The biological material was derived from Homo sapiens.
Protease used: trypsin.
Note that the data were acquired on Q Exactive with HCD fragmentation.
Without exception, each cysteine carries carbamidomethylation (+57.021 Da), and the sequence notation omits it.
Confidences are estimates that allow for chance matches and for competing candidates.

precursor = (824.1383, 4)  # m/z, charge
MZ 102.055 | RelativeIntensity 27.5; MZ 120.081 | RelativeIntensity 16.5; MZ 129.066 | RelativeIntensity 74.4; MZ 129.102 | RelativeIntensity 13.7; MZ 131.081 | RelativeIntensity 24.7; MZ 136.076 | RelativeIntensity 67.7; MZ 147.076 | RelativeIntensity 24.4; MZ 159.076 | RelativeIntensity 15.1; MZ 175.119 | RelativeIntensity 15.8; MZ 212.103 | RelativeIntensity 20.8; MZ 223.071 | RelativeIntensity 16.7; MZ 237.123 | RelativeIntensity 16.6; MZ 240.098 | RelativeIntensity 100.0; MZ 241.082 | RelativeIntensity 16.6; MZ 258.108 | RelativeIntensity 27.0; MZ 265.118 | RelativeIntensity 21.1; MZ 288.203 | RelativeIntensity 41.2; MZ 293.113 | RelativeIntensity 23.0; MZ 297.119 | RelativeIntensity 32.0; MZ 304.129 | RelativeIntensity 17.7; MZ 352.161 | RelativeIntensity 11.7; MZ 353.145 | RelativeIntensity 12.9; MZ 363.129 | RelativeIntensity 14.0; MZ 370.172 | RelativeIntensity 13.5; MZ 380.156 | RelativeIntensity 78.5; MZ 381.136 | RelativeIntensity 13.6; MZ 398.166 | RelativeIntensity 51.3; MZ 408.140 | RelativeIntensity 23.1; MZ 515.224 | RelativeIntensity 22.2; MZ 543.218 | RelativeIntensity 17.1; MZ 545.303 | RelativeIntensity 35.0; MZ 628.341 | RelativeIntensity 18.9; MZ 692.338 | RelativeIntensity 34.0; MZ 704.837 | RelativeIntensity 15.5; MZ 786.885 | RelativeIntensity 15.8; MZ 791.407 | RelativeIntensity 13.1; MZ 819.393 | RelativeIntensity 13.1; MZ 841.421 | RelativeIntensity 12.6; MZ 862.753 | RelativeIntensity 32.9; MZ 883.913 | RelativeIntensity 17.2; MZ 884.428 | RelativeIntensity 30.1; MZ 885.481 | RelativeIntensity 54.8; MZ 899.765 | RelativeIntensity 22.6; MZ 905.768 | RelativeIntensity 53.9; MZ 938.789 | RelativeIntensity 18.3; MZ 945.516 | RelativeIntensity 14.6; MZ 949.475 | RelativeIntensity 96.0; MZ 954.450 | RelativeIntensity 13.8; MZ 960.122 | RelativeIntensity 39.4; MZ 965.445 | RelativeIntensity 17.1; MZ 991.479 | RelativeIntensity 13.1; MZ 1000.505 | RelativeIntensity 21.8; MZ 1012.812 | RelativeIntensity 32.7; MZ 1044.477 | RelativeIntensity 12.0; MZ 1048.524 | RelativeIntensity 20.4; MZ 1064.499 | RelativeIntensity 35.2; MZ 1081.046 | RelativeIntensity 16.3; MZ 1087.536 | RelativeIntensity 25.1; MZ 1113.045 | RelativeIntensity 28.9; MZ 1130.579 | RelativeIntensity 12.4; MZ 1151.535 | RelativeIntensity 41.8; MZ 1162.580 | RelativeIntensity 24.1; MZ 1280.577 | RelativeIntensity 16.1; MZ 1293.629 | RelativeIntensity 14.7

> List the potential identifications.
{"EQGTYEDFVEGLRVFDKESN[Deamidated]GTVM[Oxidation]GAELR": "99%"}

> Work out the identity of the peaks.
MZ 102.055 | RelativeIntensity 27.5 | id a1; MZ 120.081 | RelativeIntensity 16.5 | id immonium F; MZ 129.066 | RelativeIntensity 74.4 | id int(GA); MZ 129.102 | RelativeIntensity 13.7 | id none; MZ 131.081 | RelativeIntensity 24.7 | id int(GT-CO); MZ 136.076 | RelativeIntensity 67.7 | id immonium Y; MZ 147.076 | RelativeIntensity 24.4 | id none; MZ 159.076 | RelativeIntensity 15.1 | id int(GT); MZ 175.119 | RelativeIntensity 15.8 | id y1; MZ 212.103 | RelativeIntensity 20.8 | id none; MZ 223.071 | RelativeIntensity 16.7 | id none; MZ 237.123 | RelativeIntensity 16.6 | id int(TY-CO); MZ 240.098 | RelativeIntensity 100.0 | id b2-H2O; MZ 241.082 | RelativeIntensity 16.6 | id b2-NH3; MZ 258.108 | RelativeIntensity 27.0 | id b2; MZ 265.118 | RelativeIntensity 21.1 | id int(TY); MZ 288.203 | RelativeIntensity 41.2 | id y2; MZ 293.113 | RelativeIntensity 23.0 | id int(YE); MZ 297.119 | RelativeIntensity 32.0 | id b3-H2O; MZ 304.129 | RelativeIntensity 17.7 | id none; MZ 352.161 | RelativeIntensity 11.7 | id none; MZ 353.145 | RelativeIntensity 12.9 | id none; MZ 363.129 | RelativeIntensity 14.0 | id none; MZ 370.172 | RelativeIntensity 13.5 | id none; MZ 380.156 | RelativeIntensity 78.5 | id none; MZ 381.136 | RelativeIntensity 13.6 | id none; MZ 398.166 | RelativeIntensity 51.3 | id b4-H2O; MZ 408.140 | RelativeIntensity 23.1 | id int(YED); MZ 515.224 | RelativeIntensity 22.2 | id none; MZ 543.218 | RelativeIntensity 17.1 | id none; MZ 545.303 | RelativeIntensity 35.0 | id y5; MZ 628.341 | RelativeIntensity 18.9 | id y6-CH4SO; MZ 692.338 | RelativeIntensity 34.0 | id y6; MZ 704.837 | RelativeIntensity 15.5 | id y13²⁺; MZ 786.885 | RelativeIntensity 15.8 | id none; MZ 791.407 | RelativeIntensity 13.1 | id y7; MZ 819.393 | RelativeIntensity 13.1 | id none; MZ 841.421 | RelativeIntensity 12.6 | id none; MZ 862.753 | RelativeIntensity 32.9 | id y23³⁺; MZ 883.913 | RelativeIntensity 17.2 | id none; MZ 884.428 | RelativeIntensity 30.1 | id none; MZ 885.481 | RelativeIntensity 54.8 | id y9-CH4SO; MZ 899.765 | RelativeIntensity 22.6 | id none; MZ 905.768 | RelativeIntensity 53.9 | id y24³⁺; MZ 938.789 | RelativeIntensity 18.3 | id none; MZ 945.516 | RelativeIntensity 14.6 | id none; MZ 949.475 | RelativeIntensity 96.0 | id y9; MZ 954.450 | RelativeIntensity 13.8 | id none; MZ 960.122 | RelativeIntensity 39.4 | id y25³⁺; MZ 965.445 | RelativeIntensity 17.1 | id none; MZ 991.479 | RelativeIntensity 13.1 | id none; MZ 1000.505 | RelativeIntensity 21.8 | id y10-CH4SO; MZ 1012.812 | RelativeIntensity 32.7 | id y27³⁺; MZ 1044.477 | RelativeIntensity 12.0 | id none; MZ 1048.524 | RelativeIntensity 20.4 | id y19²⁺; MZ 1064.499 | RelativeIntensity 35.2 | id y10; MZ 1081.046 | RelativeIntensity 16.3 | id y20-CH4SO²⁺; MZ 1087.536 | RelativeIntensity 25.1 | id y11-CH4SO; MZ 1113.045 | RelativeIntensity 28.9 | id y20²⁺; MZ 1130.579 | RelativeIntensity 12.4 | id y21-CH4SO²⁺; MZ 1151.535 | RelativeIntensity 41.8 | id y11; MZ 1162.580 | RelativeIntensity 24.1 | id y21²⁺; MZ 1280.577 | RelativeIntensity 16.1 | id y12; MZ 1293.629 | RelativeIntensity 14.7 | id y23²⁺

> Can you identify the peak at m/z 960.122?
The ion y25³⁺ accounts for m/z 960.122: the last 25 residues (YEDFVEGLRVFDKESNGTVMGAELR), charge 3+.

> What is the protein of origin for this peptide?
Myosin light chain 4 (MYL4, P12829), residues 128 to 156.

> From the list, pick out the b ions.
b2.